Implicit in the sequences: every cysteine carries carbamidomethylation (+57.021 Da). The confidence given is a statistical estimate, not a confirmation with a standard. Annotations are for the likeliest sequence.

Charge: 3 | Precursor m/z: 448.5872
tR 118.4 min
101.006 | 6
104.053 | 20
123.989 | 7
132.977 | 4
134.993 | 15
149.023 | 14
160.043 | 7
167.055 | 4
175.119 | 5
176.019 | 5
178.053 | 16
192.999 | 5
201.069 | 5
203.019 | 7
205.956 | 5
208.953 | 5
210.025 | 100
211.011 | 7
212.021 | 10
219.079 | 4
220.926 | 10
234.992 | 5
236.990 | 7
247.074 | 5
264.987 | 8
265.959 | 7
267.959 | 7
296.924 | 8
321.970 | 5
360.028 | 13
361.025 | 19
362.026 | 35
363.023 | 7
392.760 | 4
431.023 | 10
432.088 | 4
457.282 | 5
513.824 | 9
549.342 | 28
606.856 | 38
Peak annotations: imm M 104.05, y1+ 175.12, a2+ 219.08, b2+ 247.07, y6++ 392.76, y7++ 457.28, y8++ 513.82, y9++ 549.34, y10++ 606.86
Candidates:
  MDALELLINRR (99%)
Molecular formula: C57H102N18O17S; Calculated mass: 1342.7391 Da; Precursor error: +0.5 ppm; Cleavages seen: 6 of 10; From protein: Putative NAD(P)H nitroreductase YdjA (ydjA, P0ACY2); Residues: 1-11; Organism: Escherichia coli; Neutral mass: 1342.740 Da; Residues whose order the peaks leave open: L6-R10

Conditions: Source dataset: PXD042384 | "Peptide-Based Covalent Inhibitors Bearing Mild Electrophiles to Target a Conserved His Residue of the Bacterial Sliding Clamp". The biological material was derived from Escherichia coli. For digestion, trypsin was used. Instrument | Q Exactive.